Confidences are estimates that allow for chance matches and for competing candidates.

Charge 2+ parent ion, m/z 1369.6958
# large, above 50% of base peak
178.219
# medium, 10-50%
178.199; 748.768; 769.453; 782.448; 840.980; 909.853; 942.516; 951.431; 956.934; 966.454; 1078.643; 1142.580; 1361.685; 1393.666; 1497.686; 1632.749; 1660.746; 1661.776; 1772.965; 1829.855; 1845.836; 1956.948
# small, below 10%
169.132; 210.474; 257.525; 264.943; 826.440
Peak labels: 782.448 is y6 | 1660.746 is b14 | 966.454 is b8 | 1956.948 is b17 | 1497.686 is b13 | 1078.643 is y9 | 1772.965 is y15
Best match: C[Pyro-carbamidomethyl]PFPLRPDNGFVNYPAKPVLYYK, very low
Precursor neutral mass: 2737.377 Da

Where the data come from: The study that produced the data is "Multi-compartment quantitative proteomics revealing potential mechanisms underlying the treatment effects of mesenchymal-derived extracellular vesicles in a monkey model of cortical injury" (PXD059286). This one is from Macaca mulatta. Sample conditions: material: depleted plasma; health: cortical injury of primary motor cortex; time: 14 days after injury (before second infusion). Protease: trypsin. Setup: Orbitrap Fusion Lumos, HCD.